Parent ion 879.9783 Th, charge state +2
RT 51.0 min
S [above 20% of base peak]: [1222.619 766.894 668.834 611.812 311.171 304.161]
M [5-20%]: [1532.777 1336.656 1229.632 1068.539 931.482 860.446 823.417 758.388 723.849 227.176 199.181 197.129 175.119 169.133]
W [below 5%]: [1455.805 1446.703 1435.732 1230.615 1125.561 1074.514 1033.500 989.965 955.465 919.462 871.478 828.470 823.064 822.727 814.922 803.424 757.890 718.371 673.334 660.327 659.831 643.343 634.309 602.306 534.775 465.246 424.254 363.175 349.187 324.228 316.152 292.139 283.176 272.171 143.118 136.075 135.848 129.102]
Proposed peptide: IIPVNPGHAGGTILDER
Est. probability: 0.99
Could also be: none in contention
Modified residues: none | Theoretical neutral mass: 1757.9424 Da | Cleavages seen: 11 of 16 | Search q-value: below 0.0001 | From protein: CoA-binding domain protein (Pden_3824, A1B8P6) | Species: Paracoccus denitrificans | Measured neutral mass: 1757.942 Da | Order not fixed by the main ion series: G11-D15
Interpreted peaks: 766.894 y15 2+, 1222.619 y12, 311.171 int. PVN, 304.161 y2, 611.812 y12 2+, 668.834 y13 2+, 860.446 y8, 199.181 a2, 931.482 y9, 1532.777 y15, 197.129 int. PV, 1336.656 y13, 227.176 b2, 1068.539 y10, 175.119 y1, 169.133 int. PV-CO, 758.388 y15-NH3 2+, 534.775 y10 2+, 602.306 int. PVNPGH, 660.327 y13-NH3 2+, 757.890 y15-H2O 2+, 1125.561 y11, 424.254 int. IPVN, 324.228 b3, 1435.732 y14, 814.922 y16-NH3 2+, 465.246 int. PVNPG, 659.831 y13-H2O 2+, 718.371 y14 2+, 1455.805 b15, 803.424 y7, 292.139 int. PGH, 828.470 b8, 363.175 int. PGHA

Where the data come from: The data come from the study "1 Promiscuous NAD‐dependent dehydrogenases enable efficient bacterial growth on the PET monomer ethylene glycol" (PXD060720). Species: Paracoccus denitrificans SD1. Experimental condition: material: cells. For digestion, trypsin was used. Measured on Orbitrap Exploris 480 (HCD).